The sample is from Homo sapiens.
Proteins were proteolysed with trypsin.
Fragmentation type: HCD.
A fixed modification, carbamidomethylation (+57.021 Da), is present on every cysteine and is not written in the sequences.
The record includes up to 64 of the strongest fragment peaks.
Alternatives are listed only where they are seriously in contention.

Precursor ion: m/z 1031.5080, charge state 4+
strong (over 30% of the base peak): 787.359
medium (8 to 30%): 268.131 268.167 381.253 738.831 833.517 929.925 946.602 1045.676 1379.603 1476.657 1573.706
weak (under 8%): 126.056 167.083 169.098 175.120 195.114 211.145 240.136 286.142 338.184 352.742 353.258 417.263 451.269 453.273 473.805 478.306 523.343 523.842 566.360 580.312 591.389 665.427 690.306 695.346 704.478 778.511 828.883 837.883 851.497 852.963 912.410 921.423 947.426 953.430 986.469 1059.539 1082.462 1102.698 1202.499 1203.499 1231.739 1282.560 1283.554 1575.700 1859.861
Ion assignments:
175.120,y1
338.184,y2
451.269,y3
580.312,y4
695.346,y5
953.430,y7
1082.462,y8
1282.560,y10
1379.603,y11
690.306,y11++
1476.657,y12
738.831,y12++
1573.706,y13
787.359,y13++
837.883,y14++
929.925,y16++
986.469,y17++
169.098,b2
268.167,b3
381.253,b4
478.306,b5
591.389,b6
704.478,b7
833.517,b8
946.602,b9
1045.676,b10
1102.698,b11
1231.739,b12
828.883,y14-H2O++
353.258,a4
195.114,internal-PP
211.145,internal-LP
268.131,internal-VGE-H2O
286.142,internal-VGE
453.273,internal-PLLE
566.360,internal-PLLEL
665.427,internal-PLLELV
1283.554,y10 isotope
Likeliest peptide: PAVLPLLELVGESGNNTSTDGSLPSTPPPAEEEEDELYR, confident
Molecular formula: C178H280N44O68; Explained intensity: 88%; Bonds covered: 25 of 38; Source protein: Induced myeloid leukemia cell differentiation protein Mcl-1 (MCL1, Q07820); Residues: 138-176; Residues the ladder does not order: P1-A2, S13-S22, P24-S25, A30-E31